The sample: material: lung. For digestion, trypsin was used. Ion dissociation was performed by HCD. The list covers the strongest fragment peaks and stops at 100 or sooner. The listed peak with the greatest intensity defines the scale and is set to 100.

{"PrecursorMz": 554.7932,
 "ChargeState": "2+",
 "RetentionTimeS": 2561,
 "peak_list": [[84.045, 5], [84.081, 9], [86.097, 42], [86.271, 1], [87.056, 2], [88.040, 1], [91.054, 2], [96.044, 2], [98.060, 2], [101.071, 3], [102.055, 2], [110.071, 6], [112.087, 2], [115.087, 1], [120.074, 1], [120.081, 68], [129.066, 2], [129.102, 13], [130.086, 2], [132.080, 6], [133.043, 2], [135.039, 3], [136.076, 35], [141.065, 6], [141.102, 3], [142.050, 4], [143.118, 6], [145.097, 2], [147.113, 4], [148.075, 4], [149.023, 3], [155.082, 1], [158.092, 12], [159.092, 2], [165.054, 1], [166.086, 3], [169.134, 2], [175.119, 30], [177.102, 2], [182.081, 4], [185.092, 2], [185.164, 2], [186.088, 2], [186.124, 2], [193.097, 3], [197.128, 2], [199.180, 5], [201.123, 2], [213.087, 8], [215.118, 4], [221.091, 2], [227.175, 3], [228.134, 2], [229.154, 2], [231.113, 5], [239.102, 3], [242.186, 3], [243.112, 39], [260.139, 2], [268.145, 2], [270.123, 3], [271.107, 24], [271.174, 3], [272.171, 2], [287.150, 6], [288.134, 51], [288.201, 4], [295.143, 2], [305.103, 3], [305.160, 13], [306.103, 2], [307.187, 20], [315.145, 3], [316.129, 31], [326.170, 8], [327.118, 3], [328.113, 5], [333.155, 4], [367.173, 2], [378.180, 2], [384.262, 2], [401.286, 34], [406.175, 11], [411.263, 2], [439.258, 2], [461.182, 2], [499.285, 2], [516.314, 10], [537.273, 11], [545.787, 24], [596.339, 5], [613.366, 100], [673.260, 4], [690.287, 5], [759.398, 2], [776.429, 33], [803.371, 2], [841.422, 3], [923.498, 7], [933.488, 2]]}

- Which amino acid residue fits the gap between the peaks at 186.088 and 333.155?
  The match is phenylalanine (F): gap 147.067, residue mass 147.068.

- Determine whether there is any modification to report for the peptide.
  Yes. Modification entry: carbamidomethylation on the N-terminus.

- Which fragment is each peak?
    175.119 y1
  288.201 y2
  401.286 y3
  516.314 y4
  613.366 y5
  307.187 y5^2
  776.429 y6
  923.498 y7
  186.088 b1
  333.155 b2
  271.174 y2-NH3
  384.262 y3-NH3
  499.285 y4-NH3
  596.339 y5-NH3
  759.398 y6-NH3
  315.145 b2-H2O
  316.129 b2-NH3
  690.287 b5-H2O
  803.371 b6-H2O
  158.092 a1
  305.160 a2
  545.787 precursor-H2O^2
  185.092 int(PD-CO)
  199.180 int(LI-CO)
  213.087 int(PD)
  227.175 int(LI)
  326.170 int(PDL)
  439.258 int(PDLI)
  84.045 imm Q-NH3
  86.097 imm L/I
  88.040 imm D
  101.071 imm Q
  112.087 imm R-NH3
  120.081 imm F
  136.076 imm Y

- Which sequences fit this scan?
  [Carbamidomethyl]-QFYPDLIR, probability 0.90

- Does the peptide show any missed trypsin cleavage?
  No missed sites.